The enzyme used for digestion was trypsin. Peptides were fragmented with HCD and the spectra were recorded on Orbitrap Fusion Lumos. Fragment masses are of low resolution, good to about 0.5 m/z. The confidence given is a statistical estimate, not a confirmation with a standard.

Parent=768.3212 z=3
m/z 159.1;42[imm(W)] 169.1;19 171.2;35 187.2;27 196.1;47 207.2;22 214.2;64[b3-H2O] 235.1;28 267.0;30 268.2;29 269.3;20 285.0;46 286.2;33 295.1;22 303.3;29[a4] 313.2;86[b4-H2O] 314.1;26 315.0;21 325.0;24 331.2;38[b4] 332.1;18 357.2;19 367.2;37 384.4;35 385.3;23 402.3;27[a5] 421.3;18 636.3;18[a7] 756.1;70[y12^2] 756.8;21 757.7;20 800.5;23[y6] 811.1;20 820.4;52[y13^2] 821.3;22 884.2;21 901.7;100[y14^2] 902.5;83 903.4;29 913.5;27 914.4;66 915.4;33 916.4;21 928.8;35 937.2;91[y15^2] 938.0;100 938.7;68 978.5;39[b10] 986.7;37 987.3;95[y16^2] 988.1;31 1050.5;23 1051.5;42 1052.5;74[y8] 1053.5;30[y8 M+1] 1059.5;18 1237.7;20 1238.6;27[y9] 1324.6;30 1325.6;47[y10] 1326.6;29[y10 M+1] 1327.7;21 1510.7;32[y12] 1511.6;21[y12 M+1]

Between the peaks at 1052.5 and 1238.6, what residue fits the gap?
Taking the difference yields 186.1, in agreement with tryptophan (W), residue mass 186.1.

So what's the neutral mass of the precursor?
A neutral mass of 2301.942 Da follows from (m/z − 1.00728) × 3.

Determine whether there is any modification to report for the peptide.
Modifications to report: none.

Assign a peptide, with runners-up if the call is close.
- GSSVVAYEGQSWHDYCFHCK (0.99)